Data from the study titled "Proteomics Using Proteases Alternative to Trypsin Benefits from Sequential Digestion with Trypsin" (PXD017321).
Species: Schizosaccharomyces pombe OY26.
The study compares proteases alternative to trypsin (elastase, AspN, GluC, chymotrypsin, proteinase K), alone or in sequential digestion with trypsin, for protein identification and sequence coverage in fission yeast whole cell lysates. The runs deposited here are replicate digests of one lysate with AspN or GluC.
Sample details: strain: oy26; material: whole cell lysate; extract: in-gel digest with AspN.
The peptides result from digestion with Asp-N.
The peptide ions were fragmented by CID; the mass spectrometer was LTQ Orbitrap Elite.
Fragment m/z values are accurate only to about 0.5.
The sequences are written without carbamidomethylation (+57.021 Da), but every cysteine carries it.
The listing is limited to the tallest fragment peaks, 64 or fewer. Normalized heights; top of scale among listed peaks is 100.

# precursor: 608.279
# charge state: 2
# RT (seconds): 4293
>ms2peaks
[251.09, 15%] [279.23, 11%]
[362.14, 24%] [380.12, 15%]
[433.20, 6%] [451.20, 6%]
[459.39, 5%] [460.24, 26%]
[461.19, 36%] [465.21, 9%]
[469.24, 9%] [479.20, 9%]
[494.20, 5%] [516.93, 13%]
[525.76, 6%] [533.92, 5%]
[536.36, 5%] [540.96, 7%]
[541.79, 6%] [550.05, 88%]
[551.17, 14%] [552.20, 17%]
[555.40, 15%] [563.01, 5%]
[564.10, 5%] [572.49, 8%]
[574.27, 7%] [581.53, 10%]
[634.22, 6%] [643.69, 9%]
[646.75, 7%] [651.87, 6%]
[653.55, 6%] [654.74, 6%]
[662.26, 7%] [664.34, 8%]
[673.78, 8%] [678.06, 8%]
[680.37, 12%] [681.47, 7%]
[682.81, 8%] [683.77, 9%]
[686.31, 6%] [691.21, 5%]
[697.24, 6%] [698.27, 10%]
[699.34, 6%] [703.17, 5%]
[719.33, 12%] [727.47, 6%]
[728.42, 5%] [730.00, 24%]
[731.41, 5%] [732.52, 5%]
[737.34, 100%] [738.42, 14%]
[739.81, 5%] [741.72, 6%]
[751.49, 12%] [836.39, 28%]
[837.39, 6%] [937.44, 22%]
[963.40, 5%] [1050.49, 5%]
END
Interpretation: DYTVGKSPDSF
Conf.: 0.99
Calculated mass: 1214.5455 Da | Explained intensity: 52% | Cleavages seen: 8 of 10 | Observed mass: 1214.543 Da
Assignments: y4 = 465.21, y5 = 552.20, y6 = 680.37, y7 = 737.34, y8 = 836.39, y9 = 937.44, y9^2+ = 469.24, b2 = 279.23, b3 = 380.12, b4 = 479.20, b5 = 536.36, b6 = 664.34, b7 = 751.49, b9 = 963.40, b10 = 1050.49, y6-H2O = 662.26, y7-H2O = 719.33, y9-H2O^2+ = 460.24, b3-H2O = 362.14, b4-H2O = 461.19, a2 = 251.09, a4 = 451.20, y7 isotope = 738.42, y8 isotope = 837.39